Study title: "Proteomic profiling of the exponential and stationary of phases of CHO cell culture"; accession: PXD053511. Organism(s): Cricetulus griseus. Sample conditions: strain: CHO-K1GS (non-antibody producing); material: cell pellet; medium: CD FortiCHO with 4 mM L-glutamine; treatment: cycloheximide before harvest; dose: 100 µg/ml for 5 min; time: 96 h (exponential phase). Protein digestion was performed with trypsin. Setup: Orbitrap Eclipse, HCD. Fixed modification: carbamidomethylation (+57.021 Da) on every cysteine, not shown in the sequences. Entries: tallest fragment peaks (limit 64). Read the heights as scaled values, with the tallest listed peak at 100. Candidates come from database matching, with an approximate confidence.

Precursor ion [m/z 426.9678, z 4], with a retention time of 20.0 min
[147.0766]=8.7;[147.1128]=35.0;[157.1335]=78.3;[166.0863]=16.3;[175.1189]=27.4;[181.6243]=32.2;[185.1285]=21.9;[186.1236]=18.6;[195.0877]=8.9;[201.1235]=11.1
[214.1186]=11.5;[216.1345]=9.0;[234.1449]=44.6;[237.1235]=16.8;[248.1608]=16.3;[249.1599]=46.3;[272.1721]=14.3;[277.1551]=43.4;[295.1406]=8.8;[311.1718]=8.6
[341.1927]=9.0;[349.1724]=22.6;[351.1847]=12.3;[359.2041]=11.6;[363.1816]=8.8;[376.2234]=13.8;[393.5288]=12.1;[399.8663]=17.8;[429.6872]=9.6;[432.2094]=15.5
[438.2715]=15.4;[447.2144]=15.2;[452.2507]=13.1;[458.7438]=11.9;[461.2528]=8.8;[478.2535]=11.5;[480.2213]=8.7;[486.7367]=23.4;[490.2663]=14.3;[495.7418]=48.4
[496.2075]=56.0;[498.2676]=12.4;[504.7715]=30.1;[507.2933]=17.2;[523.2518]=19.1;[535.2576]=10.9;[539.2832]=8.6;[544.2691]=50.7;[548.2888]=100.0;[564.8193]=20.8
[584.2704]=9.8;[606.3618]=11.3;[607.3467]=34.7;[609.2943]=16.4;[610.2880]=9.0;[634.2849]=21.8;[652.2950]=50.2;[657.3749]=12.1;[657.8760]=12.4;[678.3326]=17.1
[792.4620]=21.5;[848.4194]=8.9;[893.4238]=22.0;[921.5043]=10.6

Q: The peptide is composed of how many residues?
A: 15 amino acid residues.

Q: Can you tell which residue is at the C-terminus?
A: Lysine, K.

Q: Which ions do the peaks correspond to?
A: y1 147.1128, a2 249.1599, b2 277.1551, y3 341.1927, y10³⁺ 363.1816, b3 376.2234, y8²⁺ 447.2144, y4 478.2535, y9-H2O²⁺ 486.7367, b4 490.2663, y9²⁺ 495.7418, y10-H2O²⁺ 535.2576, y10²⁺ 544.2691, internal PPSQAE 610.2880, y6 678.3326, y8 893.4238

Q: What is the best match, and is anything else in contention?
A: YLVNQPPSQAEHGHK
Match probability: 0.99

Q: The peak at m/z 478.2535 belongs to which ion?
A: m/z 478.2535 is due to y4, that is, the last 4 residues (HGHK), charge 1+.